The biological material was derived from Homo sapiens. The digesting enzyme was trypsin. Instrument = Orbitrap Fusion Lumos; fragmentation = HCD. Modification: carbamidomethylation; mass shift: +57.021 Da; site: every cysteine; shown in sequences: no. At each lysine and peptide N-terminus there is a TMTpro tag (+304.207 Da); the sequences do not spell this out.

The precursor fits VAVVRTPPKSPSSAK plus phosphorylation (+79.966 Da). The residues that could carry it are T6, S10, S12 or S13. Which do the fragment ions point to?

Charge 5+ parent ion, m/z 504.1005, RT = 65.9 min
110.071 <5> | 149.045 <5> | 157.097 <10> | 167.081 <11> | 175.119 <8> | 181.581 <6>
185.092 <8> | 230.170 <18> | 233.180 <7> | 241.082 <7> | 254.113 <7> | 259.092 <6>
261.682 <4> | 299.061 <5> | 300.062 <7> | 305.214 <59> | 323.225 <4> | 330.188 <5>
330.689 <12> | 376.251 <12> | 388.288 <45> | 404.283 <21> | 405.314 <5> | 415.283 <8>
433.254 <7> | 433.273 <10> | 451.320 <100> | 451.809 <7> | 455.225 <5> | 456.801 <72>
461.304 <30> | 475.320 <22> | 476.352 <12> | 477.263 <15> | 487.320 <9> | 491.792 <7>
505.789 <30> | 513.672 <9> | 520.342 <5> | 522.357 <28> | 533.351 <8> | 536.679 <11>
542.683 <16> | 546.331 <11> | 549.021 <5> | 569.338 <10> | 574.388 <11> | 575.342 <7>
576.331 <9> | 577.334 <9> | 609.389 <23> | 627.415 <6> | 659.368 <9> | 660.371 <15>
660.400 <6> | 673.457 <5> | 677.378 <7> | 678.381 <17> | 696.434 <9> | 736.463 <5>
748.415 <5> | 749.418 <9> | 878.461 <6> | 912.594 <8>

b6 2+ at 505.789 and b9 3+ at 546.331 can be matched with the modification on T6, but not with it on S10. Fits T6, not S12: b6 2+ at 505.789, b9 3+ at 546.331 and b10 3+ at 575.342. The fragment evidence, b6 2+ at 505.789, b9 3+ at 546.331 and y3 at 609.389, agrees with T6 but not with S13. T6 is the site: VAVVRT[+79.9663]PPKSPSSAK.

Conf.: secure, 98%
Assignments: 451.320 y1, 456.801 b6-H3PO4 2+, 305.214 intact tag, 505.789 b6 2+, 522.357 y2, 609.389 y3, 475.320 b2, 404.283 b1, 546.331 b9 3+, 574.388 b3, 167.081 internal-SP-H2O, 157.097 internal-SP-CO, 185.092 internal-SP, 415.283 b5 2+, 912.594 b6-H3PO4, 575.342 b10 3+, 627.415 internal-PPK, 520.342 internal-KS, 673.457 b4, 261.682 y2 2+